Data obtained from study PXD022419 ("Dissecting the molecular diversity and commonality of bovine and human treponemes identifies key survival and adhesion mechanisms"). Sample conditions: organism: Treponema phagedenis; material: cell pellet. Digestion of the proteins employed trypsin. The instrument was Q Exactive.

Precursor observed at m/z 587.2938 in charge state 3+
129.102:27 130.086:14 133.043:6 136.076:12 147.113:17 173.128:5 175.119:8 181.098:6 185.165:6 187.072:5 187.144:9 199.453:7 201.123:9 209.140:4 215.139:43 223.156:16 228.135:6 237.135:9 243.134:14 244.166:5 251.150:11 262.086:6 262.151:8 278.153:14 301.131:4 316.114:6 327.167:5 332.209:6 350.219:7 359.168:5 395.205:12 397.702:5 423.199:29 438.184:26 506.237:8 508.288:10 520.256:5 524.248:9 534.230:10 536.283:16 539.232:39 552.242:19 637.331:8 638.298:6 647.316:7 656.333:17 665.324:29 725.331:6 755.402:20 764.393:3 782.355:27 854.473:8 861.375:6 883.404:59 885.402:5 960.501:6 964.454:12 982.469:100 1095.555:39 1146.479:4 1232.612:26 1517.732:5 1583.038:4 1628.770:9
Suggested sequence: IEGEVHIVTGSVTC[+57.0215]MK (0.99)
Mods: carbamidomethylation on C14
Chemical formula: C74H126N20O25S2
Theoretical neutral mass: 1758.8644 Da
Intensity explained: 72%
Backbone bonds with an ion: 12 of 15
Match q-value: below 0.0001
Precursor neutral mass: 1758.860 Da
Order not fixed by the main ion series: I1-E2, G3-V5
Fragment annotation:
129.102 27 y1-H2O
130.086 14 y1-NH3
133.043 6 immonium C(cam)
136.076 12 unknown
147.113 17 y1
173.128 5 internal-VT-CO
175.119 8 unknown
181.098 6 unknown
185.165 6 unknown
187.072 5 internal-EG
187.144 9 unknown
199.453 7 unknown
201.123 9 internal-VT
209.140 4 internal-VH-CO
215.139 43 a2
223.156 16 internal-HI-CO
228.135 6 unknown
237.135 9 internal-VH
243.134 14 b2
244.166 5 unknown
251.150 11 internal-HI
262.086 6 internal-TC[+57.0215]
262.151 8 unknown
278.153 14 y2
301.131 4 unknown
316.114 6 internal-EGE
327.167 5 unknown
332.209 6 unknown
350.219 7 internal-VHI
359.168 5 unknown
395.205 12 unknown
397.702 5 unknown
423.199 29 internal-GEVH
438.184 26 y3
506.237 8 unknown
508.288 10 unknown
520.256 5 unknown
524.248 9 unknown
534.230 10 unknown
536.283 16 unknown
539.232 39 y4
552.242 19 unknown
637.331 8 a6
638.298 6 y5
647.316 7 b6-H2O
656.333 17 unknown
665.324 29 b6
725.331 6 y6
755.402 20 unknown
764.393 3 unknown
782.355 27 y7
854.473 8 unknown
861.375 6 unknown
883.404 59 y8
885.402 5 unknown
960.501 6 unknown
964.454 12 y9-H2O
982.469 100 y9
1095.555 39 y10
1146.479 4 unknown
1232.612 26 y11
1517.732 5 y14
1583.038 4 unknown
1628.770 9 y15-H2O